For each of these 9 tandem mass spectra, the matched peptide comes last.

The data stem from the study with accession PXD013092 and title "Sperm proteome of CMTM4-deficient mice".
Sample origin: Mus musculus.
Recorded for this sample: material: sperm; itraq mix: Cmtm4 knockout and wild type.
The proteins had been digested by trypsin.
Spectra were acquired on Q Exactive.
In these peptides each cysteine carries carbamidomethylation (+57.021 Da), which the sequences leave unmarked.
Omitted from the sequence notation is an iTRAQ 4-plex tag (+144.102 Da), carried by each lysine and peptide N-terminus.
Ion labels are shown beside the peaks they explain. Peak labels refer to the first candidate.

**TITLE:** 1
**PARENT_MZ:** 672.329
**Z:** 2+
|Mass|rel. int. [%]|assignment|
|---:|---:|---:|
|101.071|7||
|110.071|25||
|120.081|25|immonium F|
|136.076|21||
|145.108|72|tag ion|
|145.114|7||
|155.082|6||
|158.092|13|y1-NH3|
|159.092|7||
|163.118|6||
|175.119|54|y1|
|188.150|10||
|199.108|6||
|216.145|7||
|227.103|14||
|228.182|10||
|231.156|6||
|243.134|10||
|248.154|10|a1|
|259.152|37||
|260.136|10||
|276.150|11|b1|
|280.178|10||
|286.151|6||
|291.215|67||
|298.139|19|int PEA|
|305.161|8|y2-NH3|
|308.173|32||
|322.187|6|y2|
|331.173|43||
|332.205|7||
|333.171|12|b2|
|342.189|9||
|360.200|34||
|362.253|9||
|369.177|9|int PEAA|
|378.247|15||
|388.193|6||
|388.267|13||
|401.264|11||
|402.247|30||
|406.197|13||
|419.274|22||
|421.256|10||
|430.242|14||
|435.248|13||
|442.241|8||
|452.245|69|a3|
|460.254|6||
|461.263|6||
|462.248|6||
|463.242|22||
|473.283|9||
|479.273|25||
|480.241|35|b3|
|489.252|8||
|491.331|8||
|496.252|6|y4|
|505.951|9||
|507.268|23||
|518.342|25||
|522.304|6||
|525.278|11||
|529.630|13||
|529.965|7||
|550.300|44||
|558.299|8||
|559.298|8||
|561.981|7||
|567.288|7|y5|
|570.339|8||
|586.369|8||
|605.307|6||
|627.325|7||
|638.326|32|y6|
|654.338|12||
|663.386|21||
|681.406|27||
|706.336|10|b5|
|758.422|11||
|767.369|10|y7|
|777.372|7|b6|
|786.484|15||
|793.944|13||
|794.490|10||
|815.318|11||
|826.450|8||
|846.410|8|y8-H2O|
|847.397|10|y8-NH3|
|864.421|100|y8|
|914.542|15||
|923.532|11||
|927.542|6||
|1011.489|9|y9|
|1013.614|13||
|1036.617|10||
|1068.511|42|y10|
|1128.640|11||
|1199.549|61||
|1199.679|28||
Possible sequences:
* MGFPEAASSFR (0.99)
Measured neutral mass: 1342.643 Da; Order taken from the database: none

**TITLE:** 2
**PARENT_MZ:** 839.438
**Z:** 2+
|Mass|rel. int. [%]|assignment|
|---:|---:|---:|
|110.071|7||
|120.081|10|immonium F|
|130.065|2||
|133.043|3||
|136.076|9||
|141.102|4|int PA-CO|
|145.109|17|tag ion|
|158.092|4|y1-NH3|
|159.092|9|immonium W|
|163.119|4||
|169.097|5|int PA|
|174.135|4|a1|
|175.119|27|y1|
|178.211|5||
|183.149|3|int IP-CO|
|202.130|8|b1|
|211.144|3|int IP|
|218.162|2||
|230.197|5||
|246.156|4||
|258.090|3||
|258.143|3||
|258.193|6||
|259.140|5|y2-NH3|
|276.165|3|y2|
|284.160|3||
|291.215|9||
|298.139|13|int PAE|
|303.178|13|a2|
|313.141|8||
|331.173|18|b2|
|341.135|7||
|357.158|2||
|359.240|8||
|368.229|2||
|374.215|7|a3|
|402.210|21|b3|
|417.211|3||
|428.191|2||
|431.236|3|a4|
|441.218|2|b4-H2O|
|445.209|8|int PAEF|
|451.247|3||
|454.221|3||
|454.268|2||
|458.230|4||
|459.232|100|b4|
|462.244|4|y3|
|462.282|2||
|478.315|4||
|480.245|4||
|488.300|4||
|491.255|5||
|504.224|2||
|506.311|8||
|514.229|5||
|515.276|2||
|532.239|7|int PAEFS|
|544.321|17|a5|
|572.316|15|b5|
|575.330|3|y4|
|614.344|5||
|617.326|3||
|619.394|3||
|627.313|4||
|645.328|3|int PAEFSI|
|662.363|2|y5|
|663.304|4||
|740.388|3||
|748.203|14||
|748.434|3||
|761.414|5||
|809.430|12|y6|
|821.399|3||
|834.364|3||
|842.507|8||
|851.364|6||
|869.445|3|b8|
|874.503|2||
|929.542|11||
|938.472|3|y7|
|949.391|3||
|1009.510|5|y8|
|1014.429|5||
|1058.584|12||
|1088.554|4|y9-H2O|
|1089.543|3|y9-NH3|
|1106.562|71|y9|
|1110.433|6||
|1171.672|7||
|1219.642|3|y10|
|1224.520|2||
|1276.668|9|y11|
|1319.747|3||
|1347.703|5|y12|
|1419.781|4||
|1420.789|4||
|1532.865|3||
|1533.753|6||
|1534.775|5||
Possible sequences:
* GEAGIPAEFSIWTR (0.99)
Measured neutral mass: 1676.861 Da; Order taken from the database: none

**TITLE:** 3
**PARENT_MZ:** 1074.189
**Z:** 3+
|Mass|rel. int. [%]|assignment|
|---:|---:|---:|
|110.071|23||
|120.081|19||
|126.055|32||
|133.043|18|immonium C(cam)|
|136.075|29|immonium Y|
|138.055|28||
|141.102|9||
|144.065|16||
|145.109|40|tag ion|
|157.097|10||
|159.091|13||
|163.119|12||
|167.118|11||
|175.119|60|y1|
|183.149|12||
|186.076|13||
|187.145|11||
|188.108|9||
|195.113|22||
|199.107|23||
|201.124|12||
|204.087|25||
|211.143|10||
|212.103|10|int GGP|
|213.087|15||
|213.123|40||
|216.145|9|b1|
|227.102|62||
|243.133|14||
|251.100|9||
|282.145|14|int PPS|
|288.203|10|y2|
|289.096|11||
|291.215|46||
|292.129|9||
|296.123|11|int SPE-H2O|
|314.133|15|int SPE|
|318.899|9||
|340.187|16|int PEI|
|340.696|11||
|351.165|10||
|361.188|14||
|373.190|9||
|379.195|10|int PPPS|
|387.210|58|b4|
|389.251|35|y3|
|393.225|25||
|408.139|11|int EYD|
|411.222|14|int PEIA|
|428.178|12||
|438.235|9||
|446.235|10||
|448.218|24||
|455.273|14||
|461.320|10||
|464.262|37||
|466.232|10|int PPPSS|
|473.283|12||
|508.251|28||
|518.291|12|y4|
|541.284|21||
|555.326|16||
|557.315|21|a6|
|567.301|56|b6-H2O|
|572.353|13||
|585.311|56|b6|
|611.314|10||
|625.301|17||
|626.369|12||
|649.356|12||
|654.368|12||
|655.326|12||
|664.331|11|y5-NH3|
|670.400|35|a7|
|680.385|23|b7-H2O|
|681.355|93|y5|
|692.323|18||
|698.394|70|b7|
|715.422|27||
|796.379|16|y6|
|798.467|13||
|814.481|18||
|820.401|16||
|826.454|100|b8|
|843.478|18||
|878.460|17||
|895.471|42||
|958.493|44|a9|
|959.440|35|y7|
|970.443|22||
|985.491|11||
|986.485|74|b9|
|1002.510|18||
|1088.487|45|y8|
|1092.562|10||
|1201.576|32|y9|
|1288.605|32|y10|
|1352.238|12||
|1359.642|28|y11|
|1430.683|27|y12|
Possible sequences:
* AGGGPTLQCPPPSSPEIAASLEYDYETIR (0.99)
Measured neutral mass: 3219.545 Da; Order taken from the database: P5-T6, P10-I17

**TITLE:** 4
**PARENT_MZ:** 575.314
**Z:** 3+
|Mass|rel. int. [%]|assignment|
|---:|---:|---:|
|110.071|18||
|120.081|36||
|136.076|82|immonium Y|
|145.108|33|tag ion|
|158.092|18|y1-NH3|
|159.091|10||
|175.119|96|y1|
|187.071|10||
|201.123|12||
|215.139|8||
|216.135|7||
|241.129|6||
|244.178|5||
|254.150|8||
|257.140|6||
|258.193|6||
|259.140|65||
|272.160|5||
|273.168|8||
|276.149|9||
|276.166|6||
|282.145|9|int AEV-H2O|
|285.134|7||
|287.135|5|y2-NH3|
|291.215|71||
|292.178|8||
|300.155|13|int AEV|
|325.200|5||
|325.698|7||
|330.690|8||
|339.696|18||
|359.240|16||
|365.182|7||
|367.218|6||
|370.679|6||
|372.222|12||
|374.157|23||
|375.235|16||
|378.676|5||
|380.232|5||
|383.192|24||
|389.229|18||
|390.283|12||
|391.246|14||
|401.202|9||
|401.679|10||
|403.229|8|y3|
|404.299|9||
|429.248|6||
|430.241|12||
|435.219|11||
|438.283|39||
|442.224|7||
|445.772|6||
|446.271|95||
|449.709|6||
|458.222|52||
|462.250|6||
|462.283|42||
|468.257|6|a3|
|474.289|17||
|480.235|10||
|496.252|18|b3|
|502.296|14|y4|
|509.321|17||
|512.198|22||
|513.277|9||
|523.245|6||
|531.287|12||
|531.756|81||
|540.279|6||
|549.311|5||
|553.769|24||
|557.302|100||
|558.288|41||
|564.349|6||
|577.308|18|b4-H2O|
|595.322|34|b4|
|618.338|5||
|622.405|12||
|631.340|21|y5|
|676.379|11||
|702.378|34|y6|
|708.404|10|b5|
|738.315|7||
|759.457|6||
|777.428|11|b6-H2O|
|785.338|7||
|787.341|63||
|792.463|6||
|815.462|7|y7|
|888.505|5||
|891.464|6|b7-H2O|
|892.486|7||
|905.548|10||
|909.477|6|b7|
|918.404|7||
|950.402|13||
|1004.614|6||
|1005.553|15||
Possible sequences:
* STYVLSNLAEVVER (0.99)
Measured neutral mass: 1722.920 Da; Order taken from the database: S1-Y3, S6-N7, V12-E13

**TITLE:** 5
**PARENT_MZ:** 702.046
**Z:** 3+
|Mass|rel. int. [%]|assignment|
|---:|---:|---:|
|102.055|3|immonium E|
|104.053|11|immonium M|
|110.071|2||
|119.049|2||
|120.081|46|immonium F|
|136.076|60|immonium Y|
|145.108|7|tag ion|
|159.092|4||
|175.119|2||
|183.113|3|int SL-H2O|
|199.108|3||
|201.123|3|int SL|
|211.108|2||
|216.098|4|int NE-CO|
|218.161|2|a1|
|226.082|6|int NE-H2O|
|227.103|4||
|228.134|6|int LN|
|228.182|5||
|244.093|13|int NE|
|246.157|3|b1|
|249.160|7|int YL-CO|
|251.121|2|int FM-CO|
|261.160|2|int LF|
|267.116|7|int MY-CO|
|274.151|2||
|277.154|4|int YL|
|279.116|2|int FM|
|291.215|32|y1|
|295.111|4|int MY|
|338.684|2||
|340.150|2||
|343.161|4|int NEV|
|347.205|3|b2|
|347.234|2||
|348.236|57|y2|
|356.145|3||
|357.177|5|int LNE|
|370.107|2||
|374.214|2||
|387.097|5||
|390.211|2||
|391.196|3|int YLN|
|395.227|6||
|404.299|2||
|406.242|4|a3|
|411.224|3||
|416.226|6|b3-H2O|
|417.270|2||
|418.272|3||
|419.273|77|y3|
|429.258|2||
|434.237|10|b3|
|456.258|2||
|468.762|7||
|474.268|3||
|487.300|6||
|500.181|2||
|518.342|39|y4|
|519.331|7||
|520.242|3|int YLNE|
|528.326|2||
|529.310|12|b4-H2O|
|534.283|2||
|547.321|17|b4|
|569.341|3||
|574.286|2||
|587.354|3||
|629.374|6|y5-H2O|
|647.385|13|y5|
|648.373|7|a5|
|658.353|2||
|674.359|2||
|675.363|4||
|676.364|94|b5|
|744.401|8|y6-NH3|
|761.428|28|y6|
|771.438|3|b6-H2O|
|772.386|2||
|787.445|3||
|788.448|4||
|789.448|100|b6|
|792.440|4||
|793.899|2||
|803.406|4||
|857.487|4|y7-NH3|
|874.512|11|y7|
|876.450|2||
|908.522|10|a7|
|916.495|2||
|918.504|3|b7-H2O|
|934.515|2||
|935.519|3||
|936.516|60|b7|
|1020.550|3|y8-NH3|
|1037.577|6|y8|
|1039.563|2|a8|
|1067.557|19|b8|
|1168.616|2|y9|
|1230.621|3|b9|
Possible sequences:
* TTSLELFMYLNEVAGK (0.99)
Measured neutral mass: 2103.116 Da; Order taken from the database: none

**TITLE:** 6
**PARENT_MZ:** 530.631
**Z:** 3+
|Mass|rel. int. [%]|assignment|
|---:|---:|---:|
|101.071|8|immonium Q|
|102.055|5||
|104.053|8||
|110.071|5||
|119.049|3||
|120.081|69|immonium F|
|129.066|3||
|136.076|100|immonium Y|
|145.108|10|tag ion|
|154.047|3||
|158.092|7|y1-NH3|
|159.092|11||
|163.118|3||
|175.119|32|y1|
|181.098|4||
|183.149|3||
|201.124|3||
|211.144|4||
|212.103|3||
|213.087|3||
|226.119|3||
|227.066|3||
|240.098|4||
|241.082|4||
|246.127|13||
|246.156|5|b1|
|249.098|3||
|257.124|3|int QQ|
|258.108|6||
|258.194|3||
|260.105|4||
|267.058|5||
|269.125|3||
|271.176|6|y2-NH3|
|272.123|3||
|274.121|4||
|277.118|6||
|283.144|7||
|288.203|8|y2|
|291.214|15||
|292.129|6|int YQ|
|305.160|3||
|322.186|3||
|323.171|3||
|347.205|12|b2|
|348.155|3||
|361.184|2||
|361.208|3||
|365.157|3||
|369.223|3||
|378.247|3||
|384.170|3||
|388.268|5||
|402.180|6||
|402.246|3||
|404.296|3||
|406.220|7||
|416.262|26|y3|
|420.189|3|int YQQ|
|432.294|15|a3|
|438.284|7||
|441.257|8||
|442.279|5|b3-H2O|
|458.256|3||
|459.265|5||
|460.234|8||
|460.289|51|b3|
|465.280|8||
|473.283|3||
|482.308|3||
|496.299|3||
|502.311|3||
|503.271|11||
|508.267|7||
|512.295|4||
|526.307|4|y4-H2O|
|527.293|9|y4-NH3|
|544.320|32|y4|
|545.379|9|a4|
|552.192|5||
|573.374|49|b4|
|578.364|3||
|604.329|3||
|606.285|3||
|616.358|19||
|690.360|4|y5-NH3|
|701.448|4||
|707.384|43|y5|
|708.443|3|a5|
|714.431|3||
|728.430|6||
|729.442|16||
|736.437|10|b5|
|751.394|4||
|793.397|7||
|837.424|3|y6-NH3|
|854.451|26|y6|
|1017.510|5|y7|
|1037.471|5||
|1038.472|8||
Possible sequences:
* TTLLYFYQQLR (0.99)
Measured neutral mass: 1588.871 Da; Order taken from the database: none

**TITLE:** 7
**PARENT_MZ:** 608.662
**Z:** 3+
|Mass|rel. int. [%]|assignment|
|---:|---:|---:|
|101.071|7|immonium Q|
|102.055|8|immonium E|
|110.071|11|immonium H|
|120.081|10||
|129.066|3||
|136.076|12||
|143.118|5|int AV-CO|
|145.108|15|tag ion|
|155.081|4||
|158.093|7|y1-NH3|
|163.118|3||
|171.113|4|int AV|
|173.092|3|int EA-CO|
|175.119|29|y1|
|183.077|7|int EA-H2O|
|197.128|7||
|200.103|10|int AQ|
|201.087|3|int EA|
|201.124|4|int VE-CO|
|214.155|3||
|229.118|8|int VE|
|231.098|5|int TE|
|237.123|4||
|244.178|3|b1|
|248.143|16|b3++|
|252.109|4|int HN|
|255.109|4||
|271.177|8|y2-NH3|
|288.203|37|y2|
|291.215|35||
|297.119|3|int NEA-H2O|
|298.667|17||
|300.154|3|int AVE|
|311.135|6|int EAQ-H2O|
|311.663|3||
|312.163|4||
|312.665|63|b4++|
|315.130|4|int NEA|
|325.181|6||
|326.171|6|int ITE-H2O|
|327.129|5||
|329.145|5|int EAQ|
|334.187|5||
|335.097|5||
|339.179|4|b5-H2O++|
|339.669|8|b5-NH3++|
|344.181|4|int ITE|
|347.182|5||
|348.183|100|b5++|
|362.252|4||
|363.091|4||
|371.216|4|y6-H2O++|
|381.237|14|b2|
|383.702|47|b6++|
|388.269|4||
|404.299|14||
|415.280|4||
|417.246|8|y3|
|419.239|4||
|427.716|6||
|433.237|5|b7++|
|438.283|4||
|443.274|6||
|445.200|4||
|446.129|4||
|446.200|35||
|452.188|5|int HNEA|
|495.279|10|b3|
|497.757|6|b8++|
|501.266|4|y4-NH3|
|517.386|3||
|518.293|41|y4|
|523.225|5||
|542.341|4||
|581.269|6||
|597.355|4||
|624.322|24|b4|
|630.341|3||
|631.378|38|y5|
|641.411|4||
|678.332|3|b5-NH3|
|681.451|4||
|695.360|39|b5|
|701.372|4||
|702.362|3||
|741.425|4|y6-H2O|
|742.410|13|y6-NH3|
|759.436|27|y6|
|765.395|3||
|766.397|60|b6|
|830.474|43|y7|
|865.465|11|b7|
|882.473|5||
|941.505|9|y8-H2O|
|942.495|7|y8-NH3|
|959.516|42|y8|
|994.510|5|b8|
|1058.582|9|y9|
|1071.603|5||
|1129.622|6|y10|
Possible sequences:
* VHNEAAVEAQITELR (0.99)
Measured neutral mass: 1822.964 Da; Order taken from the database: none

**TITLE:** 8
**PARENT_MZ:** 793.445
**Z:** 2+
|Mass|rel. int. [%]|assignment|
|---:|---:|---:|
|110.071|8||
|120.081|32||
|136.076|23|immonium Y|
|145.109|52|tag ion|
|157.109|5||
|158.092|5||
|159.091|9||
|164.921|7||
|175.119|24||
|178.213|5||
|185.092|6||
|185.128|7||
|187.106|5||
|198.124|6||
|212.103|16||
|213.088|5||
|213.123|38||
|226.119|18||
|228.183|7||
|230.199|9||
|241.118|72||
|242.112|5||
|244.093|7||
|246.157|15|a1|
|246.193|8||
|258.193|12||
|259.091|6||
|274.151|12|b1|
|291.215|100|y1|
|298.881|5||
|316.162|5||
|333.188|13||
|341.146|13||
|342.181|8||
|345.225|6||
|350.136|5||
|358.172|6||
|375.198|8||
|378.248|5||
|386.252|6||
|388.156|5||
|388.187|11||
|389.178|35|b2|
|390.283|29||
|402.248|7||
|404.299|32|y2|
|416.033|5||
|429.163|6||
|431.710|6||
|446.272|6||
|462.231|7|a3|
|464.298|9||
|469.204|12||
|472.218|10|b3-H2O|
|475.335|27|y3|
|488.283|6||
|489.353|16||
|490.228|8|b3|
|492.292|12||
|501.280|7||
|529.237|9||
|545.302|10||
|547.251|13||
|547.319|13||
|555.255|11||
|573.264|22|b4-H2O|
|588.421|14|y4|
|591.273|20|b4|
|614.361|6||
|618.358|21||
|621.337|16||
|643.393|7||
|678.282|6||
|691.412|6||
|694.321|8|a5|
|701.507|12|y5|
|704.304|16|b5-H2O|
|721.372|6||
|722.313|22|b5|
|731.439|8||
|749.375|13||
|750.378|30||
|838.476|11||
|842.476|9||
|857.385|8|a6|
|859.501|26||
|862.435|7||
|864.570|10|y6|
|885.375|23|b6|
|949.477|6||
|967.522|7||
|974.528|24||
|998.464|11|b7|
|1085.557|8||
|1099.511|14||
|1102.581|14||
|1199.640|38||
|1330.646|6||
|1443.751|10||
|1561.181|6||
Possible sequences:
* EDTTMYLLALK (0.90)
Measured neutral mass: 1584.875 Da; Order taken from the database: none

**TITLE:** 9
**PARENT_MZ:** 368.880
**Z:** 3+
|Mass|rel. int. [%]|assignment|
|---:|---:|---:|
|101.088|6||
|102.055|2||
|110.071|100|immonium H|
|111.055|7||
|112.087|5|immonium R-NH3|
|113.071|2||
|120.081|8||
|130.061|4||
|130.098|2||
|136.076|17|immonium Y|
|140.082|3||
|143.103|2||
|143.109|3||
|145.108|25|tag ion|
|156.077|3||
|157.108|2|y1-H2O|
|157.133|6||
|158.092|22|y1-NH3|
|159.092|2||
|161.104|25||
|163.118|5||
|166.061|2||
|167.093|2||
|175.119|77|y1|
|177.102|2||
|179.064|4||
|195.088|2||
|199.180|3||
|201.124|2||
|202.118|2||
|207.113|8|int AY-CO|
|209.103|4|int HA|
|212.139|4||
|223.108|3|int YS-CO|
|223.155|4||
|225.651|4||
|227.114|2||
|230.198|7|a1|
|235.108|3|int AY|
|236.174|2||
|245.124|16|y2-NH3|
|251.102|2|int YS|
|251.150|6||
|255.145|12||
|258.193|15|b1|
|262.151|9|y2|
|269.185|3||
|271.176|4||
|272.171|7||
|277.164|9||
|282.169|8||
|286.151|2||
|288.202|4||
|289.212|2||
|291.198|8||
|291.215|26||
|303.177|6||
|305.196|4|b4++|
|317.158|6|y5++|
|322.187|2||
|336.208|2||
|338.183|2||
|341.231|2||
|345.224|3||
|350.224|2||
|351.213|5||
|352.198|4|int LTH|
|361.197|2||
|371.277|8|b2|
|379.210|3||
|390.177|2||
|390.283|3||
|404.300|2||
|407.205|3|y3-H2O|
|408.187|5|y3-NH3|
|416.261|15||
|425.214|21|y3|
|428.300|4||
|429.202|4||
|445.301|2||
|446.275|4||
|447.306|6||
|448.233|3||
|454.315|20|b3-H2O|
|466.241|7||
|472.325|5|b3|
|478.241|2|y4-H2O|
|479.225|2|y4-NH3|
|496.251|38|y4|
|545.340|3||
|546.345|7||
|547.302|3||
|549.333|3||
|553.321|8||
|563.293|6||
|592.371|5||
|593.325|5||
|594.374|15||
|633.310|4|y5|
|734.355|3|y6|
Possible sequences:
* ILTHAYSR (0.99)
Measured neutral mass: 1103.618 Da; Order taken from the database: none